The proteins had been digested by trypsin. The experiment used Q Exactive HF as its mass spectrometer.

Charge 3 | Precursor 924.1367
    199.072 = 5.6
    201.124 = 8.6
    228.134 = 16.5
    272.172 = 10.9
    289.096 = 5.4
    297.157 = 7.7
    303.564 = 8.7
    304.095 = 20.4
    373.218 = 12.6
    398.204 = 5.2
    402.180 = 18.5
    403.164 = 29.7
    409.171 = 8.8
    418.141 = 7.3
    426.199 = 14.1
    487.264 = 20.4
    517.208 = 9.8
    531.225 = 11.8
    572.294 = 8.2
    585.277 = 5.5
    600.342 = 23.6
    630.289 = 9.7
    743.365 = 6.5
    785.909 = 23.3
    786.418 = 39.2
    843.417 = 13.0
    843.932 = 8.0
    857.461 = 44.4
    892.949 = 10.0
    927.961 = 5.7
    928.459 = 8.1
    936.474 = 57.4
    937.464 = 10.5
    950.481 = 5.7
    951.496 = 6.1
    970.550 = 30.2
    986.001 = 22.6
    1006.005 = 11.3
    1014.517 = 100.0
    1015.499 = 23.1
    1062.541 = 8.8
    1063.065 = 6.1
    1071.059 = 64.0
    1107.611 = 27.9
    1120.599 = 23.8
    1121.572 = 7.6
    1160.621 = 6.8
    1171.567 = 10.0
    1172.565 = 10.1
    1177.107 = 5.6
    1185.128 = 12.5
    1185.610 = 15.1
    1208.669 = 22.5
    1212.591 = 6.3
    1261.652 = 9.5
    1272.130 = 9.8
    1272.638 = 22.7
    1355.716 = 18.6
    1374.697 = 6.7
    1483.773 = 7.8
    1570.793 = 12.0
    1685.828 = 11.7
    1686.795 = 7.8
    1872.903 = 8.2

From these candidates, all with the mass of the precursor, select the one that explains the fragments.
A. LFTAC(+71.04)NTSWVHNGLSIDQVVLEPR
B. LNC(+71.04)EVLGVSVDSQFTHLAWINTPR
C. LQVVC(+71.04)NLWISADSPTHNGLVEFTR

The peptide is LNC(+71.04)EVLGVSVDSQFTHLAWINTPR (B). A count of matched b and y ions gives 2 for A, 28 for B and 0 for C.

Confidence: secure, 99%
Marked peaks: y2 = 272.172 | y3 = 373.218 | y4 = 487.264 | y5 = 600.342 | y6 = 786.418 | y7 = 857.461 | y8 = 970.550 | y9 = 1107.611 | y10 = 1208.669 | y11 = 1355.716 | y12 = 1483.773 | y13 = 1570.793 | y13^2 = 785.909 | y14 = 1685.828 | y14^2 = 843.417 | y15^2 = 892.949 | y16^2 = 936.474 | y17^2 = 986.001 | y18^2 = 1014.517 | y19^2 = 1071.059 | y20^2 = 1120.599 | y21^2 = 1185.128 | y22^2 = 1272.130 | b2 = 228.134 | b3 = 402.180 | b4 = 531.225 | b5 = 630.289 | b6 = 743.365 | y16-NH3^2 = 927.961 | y18-NH3^2 = 1006.005 | y19-NH3^2 = 1062.541 | internal-NC(+71.04) = 289.096 | internal-C(+71.04)E = 304.095 | internal-C(+71.04)EV = 403.164 | internal-NC(+71.04)E = 418.141 | internal-NC(+71.04)EV = 517.208 | y16-NH3^2 iso1 = 928.459 | y22^2 iso1 = 1272.638